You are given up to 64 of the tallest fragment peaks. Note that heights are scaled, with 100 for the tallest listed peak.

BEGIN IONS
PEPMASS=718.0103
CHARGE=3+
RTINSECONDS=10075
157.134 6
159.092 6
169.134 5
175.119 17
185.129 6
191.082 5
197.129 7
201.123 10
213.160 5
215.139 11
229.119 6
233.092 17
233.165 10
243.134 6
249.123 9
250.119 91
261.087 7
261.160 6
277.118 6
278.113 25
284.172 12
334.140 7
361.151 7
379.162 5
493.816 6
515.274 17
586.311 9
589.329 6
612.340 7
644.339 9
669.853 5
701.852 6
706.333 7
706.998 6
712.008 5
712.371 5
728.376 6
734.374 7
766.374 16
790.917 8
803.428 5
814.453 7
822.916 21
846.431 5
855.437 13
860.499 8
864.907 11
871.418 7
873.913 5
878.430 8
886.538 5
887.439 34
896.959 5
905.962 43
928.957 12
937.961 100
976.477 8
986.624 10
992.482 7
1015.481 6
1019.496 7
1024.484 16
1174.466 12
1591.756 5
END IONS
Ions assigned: 284.172 y2 +HK | 871.418 y6 | 644.339 y9²⁺ +RFL | 701.852 y10²⁺ +D | 766.374 y11²⁺ +E | 822.916 y12²⁺ +I | 887.439 y13²⁺ +E | 937.961 y14²⁺ +T | 1019.496 y15²⁺ +Y | 278.113 b2 +NY | 379.162 b3 +T | 612.340 y9-CH4SO²⁺ | 669.853 y10-CH4SO²⁺ | 734.374 y11-CH4SO²⁺ | 790.917 y12-CH4SO²⁺ | 855.437 y13-CH4SO²⁺ | 878.430 y13-H2O²⁺ | 905.962 y14-CH4SO²⁺ | 928.957 y14-H2O²⁺ | 261.087 b2-NH3 | 361.151 b3-H2O | 250.119 a2 | 712.008 p-H2O³⁺ | 213.160 int LV | 215.139 int EI-CO | 233.165 int FL-CO | 243.134 int EI | 261.160 int FL
Match: NYTEIEDRFLVC[Nethylmaleimide]M[Oxidation]LHK
Estimated confidence: 99%
Competing matches: none found
Modifications: N-ethylmaleimide on C12 and oxidation on M13
Formula: C95H146N24O29S2
Cleavages seen: 9 of 15
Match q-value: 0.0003
Stretches of unproven order: R8-L10, V11-L14, H15-K16

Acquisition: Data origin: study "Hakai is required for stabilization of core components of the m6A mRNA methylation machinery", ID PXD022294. Taxonomy: Drosophila melanogaster. Protease: trypsin. These are HCD spectra acquired on Q Exactive Plus.